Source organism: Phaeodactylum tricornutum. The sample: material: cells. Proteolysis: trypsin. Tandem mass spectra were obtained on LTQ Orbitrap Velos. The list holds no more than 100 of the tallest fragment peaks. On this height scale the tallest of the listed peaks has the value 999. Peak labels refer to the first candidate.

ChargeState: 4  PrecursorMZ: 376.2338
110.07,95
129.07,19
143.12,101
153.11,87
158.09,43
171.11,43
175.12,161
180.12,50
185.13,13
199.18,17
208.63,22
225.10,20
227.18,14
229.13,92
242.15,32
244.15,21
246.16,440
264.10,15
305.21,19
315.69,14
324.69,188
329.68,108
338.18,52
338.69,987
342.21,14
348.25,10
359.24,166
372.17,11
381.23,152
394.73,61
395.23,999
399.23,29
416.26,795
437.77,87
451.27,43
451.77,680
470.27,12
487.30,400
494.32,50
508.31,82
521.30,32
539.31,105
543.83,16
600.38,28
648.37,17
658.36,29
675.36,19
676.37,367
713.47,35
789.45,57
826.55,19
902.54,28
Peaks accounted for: 175.12 (y(1) +R), 246.16 (y(2) +A), 359.24 (y(3) +L), 180.12 (y(3)^2), 416.26 (y(4) +G), 208.63 (y(4)^2), 487.30 (y(5) +A), 244.15 (y(5)^2), 600.38 (y(6) +I), 713.47 (y(7) +L), 826.55 (y(8) +I), 539.31 (b(2) +(+304.21)-FS), 676.37 (b(3) +H), 338.69 (b(3)^2), 789.45 (b(4) +I), 395.23 (b(4)^2), 902.54 (b(5) +L), 451.77 (b(5)^2), 508.31 (b(6)^2 +I), 543.83 (b(7)^2 +A), 158.09 (y(1)-17), 229.13 (y(2)-17), 342.21 (y(3)-17), 399.23 (y(4)-17), 470.27 (y(5)-17), 521.30 (b(2)-18), 658.36 (b(3)-18), 329.68 (b(3)-18^2), 648.37 (a(3)), 129.07 (internal AG), 143.12 (internal GL-28), 171.11 (internal GL), 185.13 (internal IA), 199.18 (internal IL-28), 225.10 (internal SH), 227.18 (internal IL), 242.15 (internal IAG), 110.07 (Imm-H), 305.21 (tag ion)
Ranking:
* (+304.21)-FSHILIAGLAR, probability 0.99
Modified residues: an iTRAQ 8-plex tag on the N-terminus
Calculated monoisotopic mass: 1500.9083 Da
Explained intensity: 89%
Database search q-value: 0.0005
Protein: KOW domain-containing protein (PHATRDRAFT_17846, B7FQQ4)
Protein positions: 37-47
Precursor neutral mass: 1500.906 Da